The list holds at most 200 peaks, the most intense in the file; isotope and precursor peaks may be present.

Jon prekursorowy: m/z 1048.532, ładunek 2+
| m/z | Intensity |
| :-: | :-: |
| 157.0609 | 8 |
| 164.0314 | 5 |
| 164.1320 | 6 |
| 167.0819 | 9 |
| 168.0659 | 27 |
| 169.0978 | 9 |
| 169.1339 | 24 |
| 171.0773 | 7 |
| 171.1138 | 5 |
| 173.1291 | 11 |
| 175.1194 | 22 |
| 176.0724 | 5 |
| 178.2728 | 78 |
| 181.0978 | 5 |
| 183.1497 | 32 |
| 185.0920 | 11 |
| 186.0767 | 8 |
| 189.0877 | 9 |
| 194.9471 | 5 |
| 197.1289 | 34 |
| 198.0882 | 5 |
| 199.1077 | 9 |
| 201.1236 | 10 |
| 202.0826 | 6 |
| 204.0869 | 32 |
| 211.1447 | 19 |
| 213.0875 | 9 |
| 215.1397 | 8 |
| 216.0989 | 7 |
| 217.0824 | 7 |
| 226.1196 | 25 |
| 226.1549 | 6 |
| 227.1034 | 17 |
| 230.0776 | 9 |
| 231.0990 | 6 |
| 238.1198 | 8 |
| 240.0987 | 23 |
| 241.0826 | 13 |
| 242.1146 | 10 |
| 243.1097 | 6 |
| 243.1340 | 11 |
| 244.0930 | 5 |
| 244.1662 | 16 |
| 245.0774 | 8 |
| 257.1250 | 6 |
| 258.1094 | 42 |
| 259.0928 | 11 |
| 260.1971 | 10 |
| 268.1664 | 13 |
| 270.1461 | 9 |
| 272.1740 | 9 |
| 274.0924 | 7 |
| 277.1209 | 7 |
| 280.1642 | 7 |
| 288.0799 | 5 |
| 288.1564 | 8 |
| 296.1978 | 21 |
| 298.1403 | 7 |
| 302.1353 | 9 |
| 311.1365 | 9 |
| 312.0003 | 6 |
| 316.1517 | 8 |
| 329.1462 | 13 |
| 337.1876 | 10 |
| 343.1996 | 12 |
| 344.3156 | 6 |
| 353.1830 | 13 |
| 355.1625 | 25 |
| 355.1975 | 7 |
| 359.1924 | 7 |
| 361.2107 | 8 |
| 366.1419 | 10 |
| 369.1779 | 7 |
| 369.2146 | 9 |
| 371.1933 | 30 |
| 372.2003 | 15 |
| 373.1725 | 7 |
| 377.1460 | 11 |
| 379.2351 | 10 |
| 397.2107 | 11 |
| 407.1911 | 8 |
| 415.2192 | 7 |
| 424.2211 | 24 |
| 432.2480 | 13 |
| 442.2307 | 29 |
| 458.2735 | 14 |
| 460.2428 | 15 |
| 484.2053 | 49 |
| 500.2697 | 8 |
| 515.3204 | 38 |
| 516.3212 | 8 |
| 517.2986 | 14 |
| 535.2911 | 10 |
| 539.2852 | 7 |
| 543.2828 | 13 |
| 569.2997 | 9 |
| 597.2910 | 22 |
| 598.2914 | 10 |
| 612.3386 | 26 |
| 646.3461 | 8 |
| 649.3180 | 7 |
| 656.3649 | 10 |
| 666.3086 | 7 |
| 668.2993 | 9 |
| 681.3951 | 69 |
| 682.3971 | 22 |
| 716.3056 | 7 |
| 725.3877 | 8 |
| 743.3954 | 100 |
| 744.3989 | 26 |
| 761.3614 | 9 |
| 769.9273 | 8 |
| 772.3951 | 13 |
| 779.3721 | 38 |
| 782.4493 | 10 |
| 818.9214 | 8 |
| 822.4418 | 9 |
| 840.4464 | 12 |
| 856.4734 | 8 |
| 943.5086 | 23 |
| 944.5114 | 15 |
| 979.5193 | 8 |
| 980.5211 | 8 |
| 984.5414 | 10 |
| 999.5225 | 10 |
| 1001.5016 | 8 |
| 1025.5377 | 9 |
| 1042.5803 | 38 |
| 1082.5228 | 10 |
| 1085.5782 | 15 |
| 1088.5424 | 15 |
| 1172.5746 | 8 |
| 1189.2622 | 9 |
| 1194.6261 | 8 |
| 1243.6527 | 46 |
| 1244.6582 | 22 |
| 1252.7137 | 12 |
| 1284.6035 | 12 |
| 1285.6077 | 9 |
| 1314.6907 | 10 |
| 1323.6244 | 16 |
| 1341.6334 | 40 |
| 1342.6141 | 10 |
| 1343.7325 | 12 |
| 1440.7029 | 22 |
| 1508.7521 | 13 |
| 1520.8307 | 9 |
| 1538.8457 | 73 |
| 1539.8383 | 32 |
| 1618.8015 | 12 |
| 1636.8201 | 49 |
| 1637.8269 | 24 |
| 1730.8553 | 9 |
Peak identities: 260.20 y2 +IK | 515.32 y5 +PSA | 779.37 y7 +PS(ph) | 1082.52 y10 +TTT | 1284.60 y12 +TT | 1341.63 y13 +G | 1440.70 y14 +V | 1636.82 y16 +PV | 818.92 y16 2+ | 189.09 b2 +TS | 460.24 b5 +SLA | 656.36 b7 +PV | 681.40 y7-H3PO4 | 761.36 y7-H2O | 782.45 y8-H3PO4 | 984.54 y10-H3PO4 | 1085.58 y11-H3PO4 | 1243.65 y13-H3PO4 | 1323.62 y13-H2O | 1538.85 y16-H3PO4 | 1618.80 y16-H2O | 769.93 y16-H3PO4 2+ | 171.08 b2-H2O | 258.11 b3-H2O | 371.19 b4-H2O | 442.23 b5-H2O | 539.29 b6-H2O | 432.25 a5 | 268.17 int APV | 270.15 int SSL-H2O | 288.16 int SSL | 296.20 int PVV | 359.19 int SSLA | 369.21 int SLAP | 372.20 b4-H2O 13C | 516.32 y5 13C | 682.40 y7-H3PO4 13C | 1244.66 y13-H3PO4 13C | 1285.61 y12 13C | 1539.84 y16-H3PO4 13C | 1637.83 y16 13C
Best match: TSSLAPVVGTTTTTPS(ph)PSAIK (confidence 0.98)
Mods: phosphorylation on S16 | Elemental formula: C87H151N22O35P | Share of listed intensity explained: 36% | Bonds covered: 9 of 20 | Neutral mass: 2095.049 Da

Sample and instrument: The study's record names Saccharomyces cerevisiae and Homo sapiens. Conditions of this sample: extract: phosphopeptides (Fe(III)-IMAC enrichment). MS used: Orbitrap Fusion Lumos.